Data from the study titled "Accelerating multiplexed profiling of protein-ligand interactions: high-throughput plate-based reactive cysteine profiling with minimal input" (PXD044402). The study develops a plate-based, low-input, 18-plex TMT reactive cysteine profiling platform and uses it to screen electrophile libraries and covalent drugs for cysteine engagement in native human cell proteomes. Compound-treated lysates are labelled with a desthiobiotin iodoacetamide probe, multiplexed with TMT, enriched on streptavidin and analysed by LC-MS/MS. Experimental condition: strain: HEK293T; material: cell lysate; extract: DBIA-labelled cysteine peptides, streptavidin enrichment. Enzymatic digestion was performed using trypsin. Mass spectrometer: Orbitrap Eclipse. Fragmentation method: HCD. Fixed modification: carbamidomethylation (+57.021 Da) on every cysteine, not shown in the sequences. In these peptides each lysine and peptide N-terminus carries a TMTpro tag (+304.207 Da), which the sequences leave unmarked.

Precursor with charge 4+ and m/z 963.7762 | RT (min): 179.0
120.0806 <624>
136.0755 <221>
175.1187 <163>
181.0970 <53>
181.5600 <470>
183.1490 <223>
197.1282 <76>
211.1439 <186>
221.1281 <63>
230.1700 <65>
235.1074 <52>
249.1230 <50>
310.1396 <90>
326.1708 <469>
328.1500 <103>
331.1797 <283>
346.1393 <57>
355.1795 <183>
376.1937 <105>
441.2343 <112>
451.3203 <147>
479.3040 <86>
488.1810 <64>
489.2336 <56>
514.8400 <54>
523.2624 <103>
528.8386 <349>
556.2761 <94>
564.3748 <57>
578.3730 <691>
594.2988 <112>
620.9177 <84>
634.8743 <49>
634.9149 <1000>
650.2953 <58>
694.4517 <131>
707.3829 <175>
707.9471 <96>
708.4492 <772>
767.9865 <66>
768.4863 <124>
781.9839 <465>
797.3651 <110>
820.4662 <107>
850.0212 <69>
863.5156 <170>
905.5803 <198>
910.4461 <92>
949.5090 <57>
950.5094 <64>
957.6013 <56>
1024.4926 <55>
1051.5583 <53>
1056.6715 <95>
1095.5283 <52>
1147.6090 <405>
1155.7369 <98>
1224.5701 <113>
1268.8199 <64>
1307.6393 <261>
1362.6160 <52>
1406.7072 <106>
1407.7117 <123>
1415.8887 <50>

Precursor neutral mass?
Neutral mass = 4 × (m/z − 1.00728) = 3851.076 Da.

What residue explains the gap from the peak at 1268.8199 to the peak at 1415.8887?
The separation is 147.0688, consistent with phenylalanine (F) at residue mass 147.0684.

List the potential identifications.
GKYVVLFFYPLDFTFVCPTEIIAFSNR
Assignment confidence: secure, 99%
Competing matches: none

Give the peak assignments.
{"Imm-F": 120.0806, "Imm-Y": 136.0755, "y1": 175.1187, "int PL-CO": 183.1490, "int PL": 211.1439, "int FT-CO": 221.1281, "int FS": 235.1074, "int FT": 249.1230, "int PTE-H2O": 310.1396, "int PLD": 326.1708, "int PTE": 328.1500, "y3": 376.1937, "int PTEI": 441.2343, "b3^2": 479.3040, "int CPTE": 488.1810, "int YPLD": 489.2336, "y4": 523.2624, "b4^2": 528.8386, "b5^2": 578.3730, "y5": 594.2988, "b6^2": 634.9149, "y6": 707.3829, "b7^2": 708.4492, "b8^2": 781.9839, "y7": 820.4662, "b9^2": 863.5156, "y8": 949.5090, "y8 M+1": 950.5094, "b3": 957.6013, "b4": 1056.6715, "y10": 1147.6090, "b5": 1155.7369, "b6": 1268.8199, "y11": 1307.6393, "y12": 1406.7072, "y12 M+1": 1407.7117, "b7": 1415.8887}

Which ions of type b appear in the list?
b3, b4, b5, b6, b7, b8 and b9.